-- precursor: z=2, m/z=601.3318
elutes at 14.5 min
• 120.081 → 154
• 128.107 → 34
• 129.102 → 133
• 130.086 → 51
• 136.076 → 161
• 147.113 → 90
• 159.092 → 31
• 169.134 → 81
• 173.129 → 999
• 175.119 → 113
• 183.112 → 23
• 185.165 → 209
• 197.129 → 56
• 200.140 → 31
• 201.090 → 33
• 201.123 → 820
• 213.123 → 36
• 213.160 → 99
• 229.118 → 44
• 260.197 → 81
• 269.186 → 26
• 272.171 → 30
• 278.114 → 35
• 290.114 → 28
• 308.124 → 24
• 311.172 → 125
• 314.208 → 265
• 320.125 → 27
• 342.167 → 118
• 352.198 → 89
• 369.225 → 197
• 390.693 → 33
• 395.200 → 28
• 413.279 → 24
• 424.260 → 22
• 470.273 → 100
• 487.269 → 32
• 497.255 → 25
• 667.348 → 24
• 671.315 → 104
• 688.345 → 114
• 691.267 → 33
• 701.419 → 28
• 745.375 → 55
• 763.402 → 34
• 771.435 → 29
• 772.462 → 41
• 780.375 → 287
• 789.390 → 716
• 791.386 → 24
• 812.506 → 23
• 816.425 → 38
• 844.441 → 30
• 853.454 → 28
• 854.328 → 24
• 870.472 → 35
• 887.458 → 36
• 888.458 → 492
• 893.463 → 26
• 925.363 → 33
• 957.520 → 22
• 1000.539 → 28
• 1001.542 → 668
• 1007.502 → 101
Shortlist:
  TVLVTW[Dioxidation]TPPR: weak
  TVIVTW[Dioxidation]TPPR: weak
These differ only by I and L, which have the same mass.
Fragment assignments for the first candidate:
m/z 159.092: imm(W)
m/z 173.129: a2
m/z 175.119: y1
m/z 183.112: b2-H2O
m/z 185.165: int. VL-CO
m/z 201.123: b2
m/z 213.160: int. VL
m/z 272.171: y2
m/z 314.208: b3
m/z 320.125: int. TW[Dioxidation]
m/z 352.198: y3-NH3
m/z 369.225: y3
m/z 395.200: y6^2
m/z 413.279: b4
m/z 470.273: y4
m/z 671.315: y5-NH3
m/z 688.345: y5
m/z 789.390: y6
m/z 888.458: y7
m/z 1001.542: y8

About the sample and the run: Sample conditions: strain: H9c2. The proteins underwent trypsin digestion. Fragmentation technique: HCD.